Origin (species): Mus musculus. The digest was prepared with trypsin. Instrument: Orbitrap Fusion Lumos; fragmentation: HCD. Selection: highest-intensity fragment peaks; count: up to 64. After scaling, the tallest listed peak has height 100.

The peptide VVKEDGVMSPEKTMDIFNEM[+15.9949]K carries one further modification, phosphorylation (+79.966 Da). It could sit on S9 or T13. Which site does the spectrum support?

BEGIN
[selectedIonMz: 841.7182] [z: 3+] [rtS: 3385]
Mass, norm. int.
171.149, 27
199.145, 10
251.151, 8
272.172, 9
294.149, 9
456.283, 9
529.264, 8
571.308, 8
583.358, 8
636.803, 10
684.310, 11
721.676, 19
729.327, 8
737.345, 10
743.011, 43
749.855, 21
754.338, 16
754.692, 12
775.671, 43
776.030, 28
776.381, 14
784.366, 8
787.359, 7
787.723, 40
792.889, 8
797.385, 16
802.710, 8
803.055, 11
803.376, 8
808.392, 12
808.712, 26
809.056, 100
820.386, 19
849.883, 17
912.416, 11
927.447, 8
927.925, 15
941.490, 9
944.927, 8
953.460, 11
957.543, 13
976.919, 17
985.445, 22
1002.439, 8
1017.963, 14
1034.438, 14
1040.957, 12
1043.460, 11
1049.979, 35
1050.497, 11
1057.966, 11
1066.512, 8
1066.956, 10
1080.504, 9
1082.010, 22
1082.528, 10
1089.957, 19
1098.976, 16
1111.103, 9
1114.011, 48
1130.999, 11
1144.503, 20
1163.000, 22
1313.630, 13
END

Localization to S9 is in line with y10^2+ at 636.803, y12^2+ at 749.855 and y9 at 1144.503; localization to T13 is not. Modified at S9: VVKEDGVMS[+79.9663]PEKTMDIFNEM[+15.9949]K.

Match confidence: very high
Annotation: 171.149 [a2] | 199.145 [b2] | 294.149 [y2] | 456.283 [b4] | 571.308 [b5] | 636.803 [y10^2+] | 684.310 [y5] | 749.855 [y12^2+] | 775.671 [y19^3+] | 784.366 [y13-H3PO4^2+] | 797.385 [y6] | 809.056 [p-H3PO4^3+] | 820.386 [p-CH4SO^3+] | 849.883 [y14-H3PO4^2+] | 912.416 [y7] | 927.925 [y16-H3PO4^2+] | 976.919 [y16^2+] | 985.445 [b17-NH3^2+] | 1034.438 [y17^2+] | 1043.460 [y8] | 1066.512 [b19-H3PO4^2+] | 1080.504 [y9-CH4SO] | 1089.957 [y18-H2O^2+] | 1114.011 [y19-H3PO4^2+] | 1130.999 [y19-CH4SO^2+] | 1144.503 [y9] | 1163.000 [y19^2+]